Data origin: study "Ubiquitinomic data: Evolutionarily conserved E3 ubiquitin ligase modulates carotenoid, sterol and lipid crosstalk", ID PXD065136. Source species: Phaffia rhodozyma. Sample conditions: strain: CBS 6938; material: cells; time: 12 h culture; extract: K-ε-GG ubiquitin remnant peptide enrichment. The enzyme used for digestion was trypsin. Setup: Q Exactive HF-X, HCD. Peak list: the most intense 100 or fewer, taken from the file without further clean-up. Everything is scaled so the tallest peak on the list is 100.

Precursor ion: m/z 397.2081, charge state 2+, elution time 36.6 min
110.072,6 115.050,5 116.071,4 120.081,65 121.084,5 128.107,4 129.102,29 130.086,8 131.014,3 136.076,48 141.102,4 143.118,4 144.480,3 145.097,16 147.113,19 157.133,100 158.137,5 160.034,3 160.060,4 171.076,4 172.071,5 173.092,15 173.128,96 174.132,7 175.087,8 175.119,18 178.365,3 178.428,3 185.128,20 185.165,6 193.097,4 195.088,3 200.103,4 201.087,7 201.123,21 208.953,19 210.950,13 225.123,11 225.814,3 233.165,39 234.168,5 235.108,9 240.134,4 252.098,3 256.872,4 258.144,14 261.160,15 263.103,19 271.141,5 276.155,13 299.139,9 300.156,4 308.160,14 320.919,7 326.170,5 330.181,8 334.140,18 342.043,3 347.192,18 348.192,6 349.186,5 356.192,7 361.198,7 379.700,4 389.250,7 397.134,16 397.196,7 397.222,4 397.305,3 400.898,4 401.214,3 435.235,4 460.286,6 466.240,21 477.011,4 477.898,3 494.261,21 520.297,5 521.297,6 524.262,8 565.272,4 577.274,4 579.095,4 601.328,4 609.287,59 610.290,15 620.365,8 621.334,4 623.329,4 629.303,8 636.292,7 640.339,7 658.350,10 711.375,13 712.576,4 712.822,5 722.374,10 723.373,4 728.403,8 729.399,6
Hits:
1) ALDFAEK - almost certain
PTMs: none; Formula: C36H56N8O12; Share of listed intensity explained: 37%; Bond coverage: 6 of 6; Protein match: 60s ribosomal protein l2 l8 (A0A0F7SJP3); Protein positions: 30-36; Precursor neutral mass: 792.402 Da; Order taken from the database: none
Peak assignments: 120.081 immonium F, 121.084 immonium F iso1, 129.102 y1-H2O, 130.086 y1-NH3, 147.113 y1, 157.133 a2, 158.137 a2 iso1, 185.128 b2, 258.144 y2-H2O, 276.155 y2, 300.156 b3, 334.140 int(DFA), 347.192 y3, 348.192 y3 iso1, 494.261 y4, 609.287 y5, 610.290 y5 iso1, 722.374 y6, 723.373 y6 iso1